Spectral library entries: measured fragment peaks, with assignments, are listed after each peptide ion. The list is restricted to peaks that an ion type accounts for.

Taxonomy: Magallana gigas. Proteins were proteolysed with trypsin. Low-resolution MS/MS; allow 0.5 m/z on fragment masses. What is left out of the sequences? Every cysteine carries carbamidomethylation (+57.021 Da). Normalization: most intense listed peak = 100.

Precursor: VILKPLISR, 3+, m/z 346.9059
m/z:175.13; relInt:7; label:y1 | m/z:185.16; relInt:17; label:a2 | m/z:213.16; relInt:12; label:b2 | m/z:244.20; relInt:3; label:y2-H2O | m/z:262.19; relInt:2; label:y2 | m/z:413.94; relInt:100; label:y7^2 | m/z:470.43; relInt:15; label:y8^2 | m/z:585.33; relInt:10; label:y5 |
m/z:586.33; relInt:3; label:y5 M+1 | m/z:664.44; relInt:1; label:b6
ID confidence: 99%

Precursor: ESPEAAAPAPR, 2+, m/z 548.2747
m/z:272.27; relInt:15; label:y2 | m/z:440.32; relInt:100; label:y4 | m/z:441.39; relInt:2; label:y4 M+1 | m/z:496.16; relInt:16; label:b5-H2O | m/z:511.29; relInt:42; label:y5 | m/z:512.43; relInt:4; label:y5 M+1 | m/z:514.38; relInt:6; label:b5 | m/z:539.35; relInt:34; label:p-H2O^2 |
m/z:567.23; relInt:25; label:b6-H2O | m/z:582.34; relInt:14; label:y6 | m/z:585.16; relInt:6; label:b6 | m/z:638.28; relInt:18; label:b7-H2O | m/z:639.15; relInt:2; label:b7-H2O M+1 | m/z:653.37; relInt:5; label:y7 | m/z:656.33; relInt:15; label:b7 | m/z:657.30; relInt:2; label:b7 M+1 |
m/z:806.37; relInt:8; label:b9-H2O | m/z:807.38; relInt:4; label:b9-H2O M+1 | m/z:824.29; relInt:13; label:b9 | m/z:825.32; relInt:3; label:b9 M+1 | m/z:879.45; relInt:4; label:y9
ID confidence: 99%